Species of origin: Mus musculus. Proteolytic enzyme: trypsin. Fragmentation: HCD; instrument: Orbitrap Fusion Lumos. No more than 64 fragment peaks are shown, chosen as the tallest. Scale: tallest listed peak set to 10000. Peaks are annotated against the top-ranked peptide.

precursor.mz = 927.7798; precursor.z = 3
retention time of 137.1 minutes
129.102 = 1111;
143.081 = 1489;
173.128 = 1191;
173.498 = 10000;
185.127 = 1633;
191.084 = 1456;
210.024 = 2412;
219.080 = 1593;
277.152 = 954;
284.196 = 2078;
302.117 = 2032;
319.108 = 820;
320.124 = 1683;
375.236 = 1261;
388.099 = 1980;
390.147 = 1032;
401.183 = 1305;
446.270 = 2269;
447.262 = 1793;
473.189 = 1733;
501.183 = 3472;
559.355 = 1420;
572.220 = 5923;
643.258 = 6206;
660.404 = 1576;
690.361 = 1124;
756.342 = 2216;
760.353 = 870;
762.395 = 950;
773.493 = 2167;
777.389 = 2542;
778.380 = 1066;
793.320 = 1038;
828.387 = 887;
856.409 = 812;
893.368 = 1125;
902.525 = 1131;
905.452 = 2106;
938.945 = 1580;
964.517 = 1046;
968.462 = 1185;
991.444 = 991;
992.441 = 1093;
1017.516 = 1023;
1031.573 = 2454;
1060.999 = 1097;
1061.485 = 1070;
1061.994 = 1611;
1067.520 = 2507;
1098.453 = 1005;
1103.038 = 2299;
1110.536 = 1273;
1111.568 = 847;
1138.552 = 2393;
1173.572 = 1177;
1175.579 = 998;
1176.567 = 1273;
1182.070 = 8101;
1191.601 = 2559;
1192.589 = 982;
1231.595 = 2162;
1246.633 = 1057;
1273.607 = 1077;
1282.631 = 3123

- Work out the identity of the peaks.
  375.236: y3 +LSR | 446.270: y4 +A | 559.355: y5 +L | 660.404: y6 +T | 773.493: y7 +L | 902.525: y8 +E | 1031.573: y9 +E | 1191.601: y10 +C(cam) | 938.945: y17^2 | 1067.520: y19^2 +TR | 1103.038: y20^2 +A | 1138.552: y21^2 +A | 1182.070: y22^2 +S | 1231.595: y23^2 +V | 219.080: b2 +SM | 320.124: b3 +T | 905.452: b9 | 760.353: b15^2 | 1273.607: y24-NH3^2 | 302.117: b3-H2O | 401.183: b4-H2O | 191.084: a2

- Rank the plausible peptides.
  * SMTVSAATRPGEEMAAC(cam)EELTLALSR | 0.99

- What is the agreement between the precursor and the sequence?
  Theory gives m/z 927.7787; the error is then +1.2 ppm.

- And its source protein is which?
  Protein MTSS 1 (Mtss1, Q8R1S4), residues 464 to 489.

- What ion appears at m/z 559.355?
  The ion y5 gives the peak at m/z 559.355; it corresponds to the last 5 residues (LALSR), charge 1+.

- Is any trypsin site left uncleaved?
  No missed cleavages.